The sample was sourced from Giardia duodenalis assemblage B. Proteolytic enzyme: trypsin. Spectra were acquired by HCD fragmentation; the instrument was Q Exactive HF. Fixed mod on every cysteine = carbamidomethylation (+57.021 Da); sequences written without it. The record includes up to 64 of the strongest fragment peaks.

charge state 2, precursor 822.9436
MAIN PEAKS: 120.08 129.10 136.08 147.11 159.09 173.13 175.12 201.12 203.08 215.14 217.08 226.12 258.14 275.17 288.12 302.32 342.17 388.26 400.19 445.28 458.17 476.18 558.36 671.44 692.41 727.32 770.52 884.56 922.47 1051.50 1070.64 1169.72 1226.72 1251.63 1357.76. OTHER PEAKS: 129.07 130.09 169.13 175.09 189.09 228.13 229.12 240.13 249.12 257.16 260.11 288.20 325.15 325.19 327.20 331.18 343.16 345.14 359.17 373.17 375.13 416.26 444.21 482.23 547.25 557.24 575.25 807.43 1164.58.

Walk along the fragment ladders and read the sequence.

The precursor at m/z 822.9436 with charge 2+ has a neutral mass of 1643.873 Da.

y ladder from the C-terminus, baseline water + proton = 19.018:
y1 147.11: +128.09 = K
y2 275.17: +128.06 = Q
y3 388.26: +113.09 = L/I
y4 445.28: +57.02 = G
y5 558.36: +113.08 = L/I
y6 671.44: +113.08 = L/I
y7 770.52: +99.08 = V
y8 884.56: +114.04 = N
y9 1070.64: +186.08 = W
y11 1226.72: +156.08 = a gap that fits G + V (order open)
y12 1357.76: +131.04 = M
Step from the final y ion to the whole peptide (MH+): 287.12 = a gap that fits T + W (order open)

Stepping through the b ions from the N-terminus, beginning from a proton (1.007):
b2 217.08: +216.07 = a gap that fits D + T, or E + S (order open)
b3 288.12: +71.04 = A
b5 476.18: +188.06 = a gap that fits G + M, or S + T (order open)
b6 575.25: +99.07 = V

b 476.18 plus y 1226.72 differs from the neutral mass plus two protons by 57.01 = G

Partial sequence: [216.07 Da]AMGVWNVLLGLQK. I and L are not distinguished.

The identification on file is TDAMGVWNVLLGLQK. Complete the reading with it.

TD weighs 216.075, for the gap of 216.07.
Its calculated mass is 1643.871 Da, and the precursor gives 1643.873.

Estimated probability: 99%
Peaks accounted for: 147.11 = y1+, 275.17 = y2+, 388.26 = y3+, 445.28 = y4+, 558.36 = y5+, 671.44 = y6+, 770.52 = y7+, 884.56 = y8+, 1070.64 = y9+, 1226.72 = y11+, 1357.76 = y12+, 217.08 = b2+, 288.12 = b3+, 476.18 = b5+, 575.25 = b6+, 129.10 = y1-H2O+, 130.09 = y1-NH3+, 257.16 = y2-H2O+, 258.14 = y2-NH3+, 458.17 = b5-H2O+, 557.24 = b6-H2O+, 189.09 = a2+, 547.25 = a6+, 175.09 = internal-AM-CO, 203.08 = internal-AM, 260.11 = internal-AMG, 327.20 = internal-NVL, 359.17 = internal-AMGV, 375.13 = internal-DAMG, 159.09 = imm. W